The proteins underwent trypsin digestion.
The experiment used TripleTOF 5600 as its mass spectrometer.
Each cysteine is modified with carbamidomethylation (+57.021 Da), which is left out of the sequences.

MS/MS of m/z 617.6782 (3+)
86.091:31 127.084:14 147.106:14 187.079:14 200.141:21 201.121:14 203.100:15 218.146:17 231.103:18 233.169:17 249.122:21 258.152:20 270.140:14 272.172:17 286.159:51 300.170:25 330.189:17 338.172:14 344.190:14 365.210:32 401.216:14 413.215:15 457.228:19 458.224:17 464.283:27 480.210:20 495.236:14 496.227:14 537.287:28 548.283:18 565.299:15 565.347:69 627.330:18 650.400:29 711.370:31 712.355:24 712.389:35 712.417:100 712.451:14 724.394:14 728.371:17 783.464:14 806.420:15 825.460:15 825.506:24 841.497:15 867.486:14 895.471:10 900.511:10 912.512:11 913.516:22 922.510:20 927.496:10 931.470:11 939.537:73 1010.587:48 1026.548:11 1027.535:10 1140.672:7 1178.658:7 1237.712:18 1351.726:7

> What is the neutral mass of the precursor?
First m/z − 1.00728, then × 3: 1850.013 Da.

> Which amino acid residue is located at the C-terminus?
Lysine, K.

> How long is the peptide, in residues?
17 residues long.

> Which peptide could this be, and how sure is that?
VWITNGGLANIFTVFAK
Est. probability: 0.99

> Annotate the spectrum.
218.146 = y(2) | 464.283 = y(4) | 712.389 = y(6) | 939.537 = y(8) | 1237.712 = y(12) | 1351.726 = y(13) | 286.159 = b(2) | 728.371 = b(7) | 1026.548 = b(10) | 201.121 = y(2)-NH3 | 922.510 = y(8)-NH3 | 867.486 = y(16)-H2O++ | 895.471 = b(9)-NH3 | 401.216 = int. WIT

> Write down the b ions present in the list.
b2, b7 and b10.

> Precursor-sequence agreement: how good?
The mass error is +2.0 ppm, as the calculated m/z is 617.6770.

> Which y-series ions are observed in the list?
y2, y4, y6, y8, y12 and y13.

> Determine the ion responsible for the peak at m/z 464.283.
Identity of m/z 464.283: y(4) - the last 4 residues (VFAK), charge 1+.